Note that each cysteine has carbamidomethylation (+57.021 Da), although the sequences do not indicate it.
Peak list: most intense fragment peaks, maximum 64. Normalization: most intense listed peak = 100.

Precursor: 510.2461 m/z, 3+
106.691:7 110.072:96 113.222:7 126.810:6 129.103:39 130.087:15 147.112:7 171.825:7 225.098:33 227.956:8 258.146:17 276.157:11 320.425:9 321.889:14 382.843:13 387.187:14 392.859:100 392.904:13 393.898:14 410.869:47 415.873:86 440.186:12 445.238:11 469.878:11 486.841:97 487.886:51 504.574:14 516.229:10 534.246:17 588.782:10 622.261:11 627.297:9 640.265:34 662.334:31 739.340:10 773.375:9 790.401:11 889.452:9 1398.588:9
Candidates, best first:
1. HSGASAEVQKEEEK (prob. 0.90)
Modifications: none | Theoretical neutral mass: 1527.7165 Da | Mass error: -0.0 ppm | Explained intensity: 46% | Cleavages seen: 9 of 13 | Measured neutral mass: 1527.716 Da | Stretches of unproven order: H1-S2, G3-A4, A6-E7
Assigned peaks:
110.072 imm H
129.103 y_1-H2O
130.087 y_1-NH3
147.112 y_1
225.098 b_2
258.146 y_2-H2O
276.157 y_2
387.187 y_3-H2O
440.186 b_5
445.238 y_7^2
504.574 precursor-NH3^3
516.229 y_4-H2O
534.246 y_4
588.782 y_10^2
622.261 b_7-H2O
627.297 b_12^2
640.265 b_7
662.334 y_5
739.340 b_8
773.375 y_6-NH3
790.401 y_6
889.452 y_7

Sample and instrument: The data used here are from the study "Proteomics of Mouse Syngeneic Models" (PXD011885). This sample is of Mus musculus origin. Experimental condition: strain: A20; tumor type: B cell lymphoma; extract: membrane-enriched fraction. Digestion protease: trypsin. Instrument used: Q Exactive. Fragmentation used: HCD.